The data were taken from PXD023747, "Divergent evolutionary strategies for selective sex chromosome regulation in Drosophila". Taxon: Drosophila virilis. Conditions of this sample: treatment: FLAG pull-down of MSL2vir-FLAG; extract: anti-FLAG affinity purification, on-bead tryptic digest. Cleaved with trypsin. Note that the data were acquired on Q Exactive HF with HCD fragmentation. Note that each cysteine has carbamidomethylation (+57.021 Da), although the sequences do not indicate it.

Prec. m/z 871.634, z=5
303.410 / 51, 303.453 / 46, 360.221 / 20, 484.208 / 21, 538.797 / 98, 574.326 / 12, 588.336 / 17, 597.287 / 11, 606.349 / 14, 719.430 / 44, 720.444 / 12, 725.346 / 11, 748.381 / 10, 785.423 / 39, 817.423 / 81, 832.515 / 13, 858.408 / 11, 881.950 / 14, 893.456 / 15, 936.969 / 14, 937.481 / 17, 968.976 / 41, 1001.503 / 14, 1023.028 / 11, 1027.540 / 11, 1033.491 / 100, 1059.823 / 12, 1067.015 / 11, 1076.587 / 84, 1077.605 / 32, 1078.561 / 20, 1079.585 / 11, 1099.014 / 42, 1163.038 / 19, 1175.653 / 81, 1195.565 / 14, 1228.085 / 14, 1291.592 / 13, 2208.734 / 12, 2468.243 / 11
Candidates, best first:
1. RHAQLLLEDVPEEQLQQQMESSEPVVTSQTDTRM(ox)NLR picked at isotope +2	90%
PTMs: oxidation on M34
Chemical formula: C180H299N55O66S2
Theoretical neutral mass: 4351.1173 Da
Bond coverage: 11 of 36
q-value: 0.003
Stretches of unproven order: R1-L5, E8-D9, P11-Q17, P24-R37
Identified fragments: 360.221 = b6++; 484.208 = internal PEEQ; 538.797 = b9++; 588.336 = b10++; 597.287 = internal PEEQL; 606.349 = b5; 719.430 = b6; 725.346 = internal PEEQLQ; 785.423 = y14-CH4SO++; 817.423 = y14++; 832.515 = b7; 881.950 = y15++; 968.976 = y17++; 1001.503 = y18-CH4SO++; 1033.491 = y18++; 1059.823 = y27+++; 1067.015 = y19-CH4SO++; 1076.587 = b9; 1078.561 = b18++; 1099.014 = y19++; 1163.038 = y20++; 1175.653 = b10